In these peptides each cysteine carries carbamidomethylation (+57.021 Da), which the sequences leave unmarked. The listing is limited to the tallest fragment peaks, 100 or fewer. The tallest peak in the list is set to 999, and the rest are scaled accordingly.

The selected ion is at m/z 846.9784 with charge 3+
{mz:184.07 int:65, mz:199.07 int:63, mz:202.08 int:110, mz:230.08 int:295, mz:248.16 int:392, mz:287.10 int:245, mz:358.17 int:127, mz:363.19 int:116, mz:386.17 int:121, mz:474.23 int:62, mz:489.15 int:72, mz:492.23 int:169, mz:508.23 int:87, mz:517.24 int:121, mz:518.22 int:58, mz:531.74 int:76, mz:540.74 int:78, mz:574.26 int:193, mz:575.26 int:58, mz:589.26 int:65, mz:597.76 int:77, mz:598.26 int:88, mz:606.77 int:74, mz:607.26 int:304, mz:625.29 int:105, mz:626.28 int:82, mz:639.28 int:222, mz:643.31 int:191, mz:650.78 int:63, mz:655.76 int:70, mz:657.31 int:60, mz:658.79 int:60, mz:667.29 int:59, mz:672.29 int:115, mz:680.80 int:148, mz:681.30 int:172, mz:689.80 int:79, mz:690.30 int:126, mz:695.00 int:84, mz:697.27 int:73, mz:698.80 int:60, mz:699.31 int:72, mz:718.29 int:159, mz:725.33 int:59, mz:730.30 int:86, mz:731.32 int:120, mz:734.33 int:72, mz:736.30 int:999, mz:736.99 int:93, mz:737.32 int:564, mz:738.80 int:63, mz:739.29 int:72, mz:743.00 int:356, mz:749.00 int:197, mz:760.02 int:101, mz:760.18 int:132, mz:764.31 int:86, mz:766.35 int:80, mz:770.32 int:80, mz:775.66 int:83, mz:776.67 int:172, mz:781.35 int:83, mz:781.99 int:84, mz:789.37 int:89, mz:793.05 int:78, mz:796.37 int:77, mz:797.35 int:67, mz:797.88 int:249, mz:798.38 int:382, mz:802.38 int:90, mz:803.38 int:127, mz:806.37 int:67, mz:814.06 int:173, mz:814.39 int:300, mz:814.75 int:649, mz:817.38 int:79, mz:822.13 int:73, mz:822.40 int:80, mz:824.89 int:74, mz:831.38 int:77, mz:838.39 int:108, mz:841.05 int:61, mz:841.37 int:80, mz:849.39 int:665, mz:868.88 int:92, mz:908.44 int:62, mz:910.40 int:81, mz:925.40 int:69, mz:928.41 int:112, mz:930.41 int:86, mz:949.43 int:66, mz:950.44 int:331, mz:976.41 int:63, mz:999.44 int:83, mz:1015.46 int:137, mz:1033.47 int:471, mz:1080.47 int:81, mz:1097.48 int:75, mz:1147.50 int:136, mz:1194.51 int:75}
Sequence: NDGVKES[+79.9663]SES[+79.9663]TNT[+79.9663]TIEDEDTK
Est. probability: 35%
Other candidates: NDGVKESS[+79.9663]ES[+79.9663]TNT[+79.9663]TIEDEDTK (35%); NDGVKESSES[+79.9663]T[+79.9663]NT[+79.9663]TIEDEDTK (10%); NDGVKES[+79.9663]S[+79.9663]ESTNT[+79.9663]TIEDEDTK (5%)
Source protein: Calcium/calmodulin-dependent protein kinase type II subunit alpha (Camk2a, P11798); Residues: 324-344; Organism: Mus musculus; Measured neutral mass: 2537.913 Da
Peak annotations for the leading candidate: 202.08 = a2+, 230.08 = b2+, 248.16 = y2+, 287.10 = b3+, 358.17 = a4+, 363.19 = y3+, 386.17 = b4+, 474.23 = y4-H2O+, 489.15 = int. EDED, 492.23 = y4+, 517.24 = y9-H3PO4++, 574.26 = y10-H3PO4++, 589.26 = y5-H2O+, 607.26 = y5+, 625.29 = b6-H2O+, 626.28 = b6-NH3+, 643.31 = b6+, 655.76 = b12-H3PO4++, 718.29 = y6-H2O+, 736.30 = y6+, 831.38 = y7-H2O+, 849.39 = y7+, 928.41 = b9-H3PO4+, 950.44 = y8+, 1033.47 = y9-H3PO4+

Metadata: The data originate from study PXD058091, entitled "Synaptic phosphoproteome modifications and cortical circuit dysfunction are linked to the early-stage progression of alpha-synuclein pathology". The sample originates from Mus musculus. Conditions of this sample: strain: C57; material: sensorimotor cortex homogenate; treatment: alpha-synuclein preformed fibrils; time: 3 months post-injection; extract: phosphopeptide enrichment (PolyMAC). Enzymatic digestion was performed using trypsin. MS/MS on Orbitrap Fusion Lumos, fragmentation by HCD.